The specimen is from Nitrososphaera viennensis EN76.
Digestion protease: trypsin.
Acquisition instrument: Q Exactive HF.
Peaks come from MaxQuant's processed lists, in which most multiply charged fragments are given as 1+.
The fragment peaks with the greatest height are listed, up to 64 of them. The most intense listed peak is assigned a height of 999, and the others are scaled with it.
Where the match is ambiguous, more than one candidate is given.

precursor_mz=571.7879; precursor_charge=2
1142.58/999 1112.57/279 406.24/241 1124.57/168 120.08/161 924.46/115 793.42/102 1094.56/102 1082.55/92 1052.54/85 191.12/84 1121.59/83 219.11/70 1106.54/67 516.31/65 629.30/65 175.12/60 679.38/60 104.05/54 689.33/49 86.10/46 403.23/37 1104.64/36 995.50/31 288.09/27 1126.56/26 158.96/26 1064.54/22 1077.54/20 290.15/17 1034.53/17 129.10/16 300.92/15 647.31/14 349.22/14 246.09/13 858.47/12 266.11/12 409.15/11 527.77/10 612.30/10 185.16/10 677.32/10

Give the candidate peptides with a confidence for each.
FAMNYLIDR (prob. 99%)

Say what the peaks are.
175.12 y1, 290.15 y2, 403.23 y3, 516.31 y4, 679.38 y5, 793.42 y6, 924.46 y7, 995.50 y8, 219.11 b2, 191.12 a2, 409.15 internal-MNY, 86.10 immonium L/I, 104.05 immonium M, 120.08 immonium F

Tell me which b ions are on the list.
b2.

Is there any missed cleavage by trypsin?
Zero.